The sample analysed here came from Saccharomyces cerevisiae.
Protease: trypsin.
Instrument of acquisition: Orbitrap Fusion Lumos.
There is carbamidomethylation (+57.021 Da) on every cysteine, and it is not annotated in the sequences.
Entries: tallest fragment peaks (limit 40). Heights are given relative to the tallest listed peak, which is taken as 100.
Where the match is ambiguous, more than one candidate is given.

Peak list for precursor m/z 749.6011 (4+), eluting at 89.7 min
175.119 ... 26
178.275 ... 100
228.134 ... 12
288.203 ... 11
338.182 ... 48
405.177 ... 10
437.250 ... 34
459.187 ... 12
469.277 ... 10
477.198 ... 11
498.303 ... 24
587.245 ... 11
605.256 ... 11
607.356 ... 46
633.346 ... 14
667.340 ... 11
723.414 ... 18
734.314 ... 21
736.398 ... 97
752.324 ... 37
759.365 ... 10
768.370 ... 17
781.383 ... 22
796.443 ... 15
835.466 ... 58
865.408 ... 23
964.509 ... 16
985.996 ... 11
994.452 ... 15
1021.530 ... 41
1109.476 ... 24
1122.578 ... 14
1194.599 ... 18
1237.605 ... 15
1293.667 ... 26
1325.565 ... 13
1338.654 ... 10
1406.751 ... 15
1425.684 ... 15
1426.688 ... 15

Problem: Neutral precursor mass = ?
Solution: 2994.375 Da, calculated as (m/z − 1.00728) × 4.

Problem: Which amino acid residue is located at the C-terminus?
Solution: R (arginine).

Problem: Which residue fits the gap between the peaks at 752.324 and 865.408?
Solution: The gap amounts to 113.084; the matching residue is leucine or isoleucine (L/I) at residue mass 113.084.

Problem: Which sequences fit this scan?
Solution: {"EAFEQFLEDFSVQSTDTGEVEK[Acetyl]VYR": 0.90}

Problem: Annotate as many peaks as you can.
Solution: 175.119: y1, 228.134: internal-VQ, 338.182: y2, 405.177: internal-FEQ, 437.250: y3, 459.187: b4-H2O, 477.198: b4, 587.245: b5-H2O, 605.256: b5, 607.356: y4, 734.314: b6-H2O, 736.398: y5, 752.324: b6, 768.370: y13-H2O^2+, 835.466: y6, 865.408: b7, 964.509: y7, 994.452: b8, 1021.530: y8, 1109.476: b9, 1122.578: y9, 1237.605: y10, 1325.565: b11-H2O, 1338.654: y11, 1425.684: y12, 1426.688: y12 iso1

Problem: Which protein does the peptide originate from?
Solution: DNA replication licensing factor MCM6 (MCM6, P53091), residues 113 to 137.